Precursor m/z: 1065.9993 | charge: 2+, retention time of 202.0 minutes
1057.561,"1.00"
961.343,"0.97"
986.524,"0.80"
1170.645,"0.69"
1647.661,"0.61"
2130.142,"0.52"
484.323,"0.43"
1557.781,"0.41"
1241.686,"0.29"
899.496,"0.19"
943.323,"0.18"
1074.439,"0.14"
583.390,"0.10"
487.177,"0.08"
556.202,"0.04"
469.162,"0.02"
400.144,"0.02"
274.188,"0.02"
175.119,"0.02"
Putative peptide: (-17.03)-QSSNSSSDNALASSNDVPIVR (0.99)
Modifications: cyclisation to pyroglutamate on the N-terminus | Elemental formula: C85H139N27O37 | Calculated mass: 2129.9825 Da | Precursor mass error: +0.7 ppm | Bond coverage: 12 of 20 | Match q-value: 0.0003 | From protein: Serine/threonine protein phosphatase 2A regulatory subunit (LOC112294602, A0A2K1J428) | Protein positions: 507-527 | Organism: Physcomitrium patens | Order taken from the database: Q1-N4, S7-N9, S14-D16, P18-I19
Fragment ions:
y10: 1057.561
b10: 961.343
y9: 986.524
y11: 1170.645
b17: 1647.661
y4: 484.323
y15: 1557.781
y12: 1241.686
y8: 899.496
b11: 1074.439
y5: 583.390
b5: 487.177
b6-H2O: 556.202
b5-H2O: 469.162
b4: 400.144
y2: 274.188
y1: 175.119

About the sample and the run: The sample was sourced from Physcomitrium patens. The protease here was trypsin. The experiment used LTQ Orbitrap Velos as its mass spectrometer.